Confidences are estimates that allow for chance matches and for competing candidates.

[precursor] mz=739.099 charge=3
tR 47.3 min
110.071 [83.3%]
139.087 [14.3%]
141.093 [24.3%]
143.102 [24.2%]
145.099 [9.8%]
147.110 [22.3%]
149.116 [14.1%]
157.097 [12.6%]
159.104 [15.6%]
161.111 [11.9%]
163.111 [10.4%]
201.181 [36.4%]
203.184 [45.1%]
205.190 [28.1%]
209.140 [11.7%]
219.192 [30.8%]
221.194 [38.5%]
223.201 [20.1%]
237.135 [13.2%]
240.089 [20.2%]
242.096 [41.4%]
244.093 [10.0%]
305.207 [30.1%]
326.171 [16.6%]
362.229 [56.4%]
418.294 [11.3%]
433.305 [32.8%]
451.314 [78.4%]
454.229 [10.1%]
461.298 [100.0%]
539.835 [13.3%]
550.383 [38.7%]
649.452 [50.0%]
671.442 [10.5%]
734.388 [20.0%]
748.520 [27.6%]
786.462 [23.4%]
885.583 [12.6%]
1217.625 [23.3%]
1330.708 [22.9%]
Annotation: [(110.07, "immonium H"), (209.14, "internal HV-CO"), (237.14, "internal HV"), (244.09, "internal DQ"), (326.17, "internal PLD"), (362.23, "b(1)"), (433.31, "a(2)"), (451.31, "y(1)"), (454.23, "internal PLDQ"), (461.30, "b(2)"), (550.38, "y(2)"), (649.45, "y(3)"), (671.44, "b(4)"), (734.39, "b(11)^2"), (748.52, "y(4)"), (786.46, "b(5)"), (885.58, "y(5)"), (1217.63, "b(9)"), (1330.71, "b(10)")]
Shortlist:
1) (itraq8)-GVPLDQSSELHVVVK(itraq8) (99%)
Formula: C85[13C]14H167N25[15N]2O29
Share of listed intensity explained: 57%
Backbone bonds with an ion: 10 of 14
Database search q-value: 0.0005
Measured neutral mass: 2214.275 Da
Order not shown by the fragments: P3-L4, Q6-E9

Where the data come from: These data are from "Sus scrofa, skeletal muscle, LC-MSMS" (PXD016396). Sampled organism(s): Sus scrofa domesticus. The sample: run type: fraction series; strain: Duroc x Landrace x Large White crossbred; material: longissimus dorsi skeletal muscle; multiplexed diets: control (1.31% lysine), lysine deficiency (0.83% lysine), lysine rescue, pooled reference; fraction: 14. Proteins were proteolysed with trypsin. The spectra come from Orbitrap Fusion, and fragmentation was by HCD.